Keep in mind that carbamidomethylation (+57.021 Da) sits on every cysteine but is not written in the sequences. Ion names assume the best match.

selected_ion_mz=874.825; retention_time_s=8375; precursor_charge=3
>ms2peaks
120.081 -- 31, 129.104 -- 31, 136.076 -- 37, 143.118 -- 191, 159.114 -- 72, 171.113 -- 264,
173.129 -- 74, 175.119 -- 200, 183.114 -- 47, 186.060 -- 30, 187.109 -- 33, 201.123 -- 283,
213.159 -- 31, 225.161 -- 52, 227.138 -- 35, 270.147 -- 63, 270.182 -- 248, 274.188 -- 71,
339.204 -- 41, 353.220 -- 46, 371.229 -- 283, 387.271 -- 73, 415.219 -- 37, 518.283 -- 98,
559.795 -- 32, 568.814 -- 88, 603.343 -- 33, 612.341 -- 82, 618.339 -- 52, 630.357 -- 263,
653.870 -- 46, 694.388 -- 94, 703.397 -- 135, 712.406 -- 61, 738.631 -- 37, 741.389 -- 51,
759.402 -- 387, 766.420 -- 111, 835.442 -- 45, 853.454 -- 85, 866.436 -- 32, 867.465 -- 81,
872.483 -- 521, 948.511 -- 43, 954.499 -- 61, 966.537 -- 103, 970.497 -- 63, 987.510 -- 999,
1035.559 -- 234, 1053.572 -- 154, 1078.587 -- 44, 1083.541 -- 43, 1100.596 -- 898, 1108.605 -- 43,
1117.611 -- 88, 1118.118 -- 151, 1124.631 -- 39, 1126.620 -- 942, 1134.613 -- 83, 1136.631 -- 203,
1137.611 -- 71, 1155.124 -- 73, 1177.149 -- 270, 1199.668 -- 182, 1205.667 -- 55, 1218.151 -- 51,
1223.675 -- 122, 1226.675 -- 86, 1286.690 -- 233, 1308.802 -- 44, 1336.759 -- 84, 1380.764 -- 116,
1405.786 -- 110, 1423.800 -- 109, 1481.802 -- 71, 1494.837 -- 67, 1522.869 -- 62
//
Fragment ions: 143.12 is a2, 159.11 is internal-SV-CO, 171.11 is b2, 173.13 is internal-VT-CO, 175.12 is y1, 183.11 is internal-VT-H2O, 187.11 is internal-SV, 201.12 is internal-VT, 213.16 is internal-LV, 270.18 is b3, 274.19 is y2, 353.22 is b4-H2O, 371.23 is b4, 387.27 is y3, 415.22 is internal-SVLD, 603.34 is b12-H2O 2+, 612.34 is b12 2+, 630.36 is y5, 703.40 is b14-H2O 2+, 712.41 is b14 2+, 741.39 is y6-H2O, 759.40 is y6, 835.44 is y15-NH3 2+, 867.47 is b17-NH3 2+, 872.48 is y7, 970.50 is y8-NH3, 987.51 is y8, 1100.60 is y9, 1117.61 is y20-H2O 2+, 1118.12 is y20-NH3 2+, 1126.62 is y20 2+, 1136.63 is b11, 1177.15 is y21 2+, 1199.67 is y10, 1205.67 is b12-H2O, 1218.15 is y22-NH3 2+, 1223.68 is b12, 1226.68 is y22 2+, 1286.69 is y11, 1336.76 is b13, 1405.79 is b14-H2O, 1423.80 is b14, 1522.87 is b15
Interpretation: GLVTPVVRNAESLSVLDIENEIVR [probable]
Chemical formula: C114H196N32O38; Share of listed intensity explained: 78%; Backbone bonds with an ion: 15 of 23; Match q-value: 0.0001; Measured neutral mass: 2621.453 Da; Order not fixed by the main ion series: G1-L2, P5-E11, N20-E21

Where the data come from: Sample species: Saccharomyces cerevisiae. Sample conditions: material: mitochondria. Protein digestion was performed with trypsin. Instrument | Orbitrap Exploris 480.